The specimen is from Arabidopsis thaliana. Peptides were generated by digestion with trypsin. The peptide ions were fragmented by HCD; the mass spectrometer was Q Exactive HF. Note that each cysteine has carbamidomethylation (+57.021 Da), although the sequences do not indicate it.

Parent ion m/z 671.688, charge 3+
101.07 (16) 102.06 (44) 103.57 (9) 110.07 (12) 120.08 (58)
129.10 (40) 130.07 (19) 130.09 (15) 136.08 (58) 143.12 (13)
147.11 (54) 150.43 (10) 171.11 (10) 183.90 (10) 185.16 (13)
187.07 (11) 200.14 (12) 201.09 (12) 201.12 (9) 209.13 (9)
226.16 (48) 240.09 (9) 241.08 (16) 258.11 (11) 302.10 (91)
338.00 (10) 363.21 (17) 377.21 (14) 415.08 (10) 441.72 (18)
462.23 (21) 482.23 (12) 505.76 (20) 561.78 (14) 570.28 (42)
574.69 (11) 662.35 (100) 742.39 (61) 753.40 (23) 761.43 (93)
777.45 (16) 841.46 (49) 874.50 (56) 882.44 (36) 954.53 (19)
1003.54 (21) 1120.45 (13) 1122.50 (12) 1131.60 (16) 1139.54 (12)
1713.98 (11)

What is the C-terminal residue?
K = lysine.

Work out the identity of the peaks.
101.07 = imm(Q), 102.06 = imm(E), 110.07 = imm(H), 129.10 = y1-H2O, 130.09 = y1-NH3, 136.08 = imm(Y), 147.11 = y1, 201.12 = int(SL), 209.13 = b2-NH3, 226.16 = b2, 240.09 = int(EQ-H2O), 258.11 = int(EQ), 363.21 = b3, 377.21 = b6(2+), 441.72 = b7(2+), 462.23 = y3, 505.76 = b8(2+), 570.28 = b9(2+), 662.35 = y5, 753.40 = b6, 761.43 = y6, 874.50 = y7, 882.44 = b7, 1003.54 = y8, 1122.50 = b9-NH3, 1131.60 = y9, 1139.54 = b9

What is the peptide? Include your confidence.
1) KPHYNLEQELVSLWEK 99%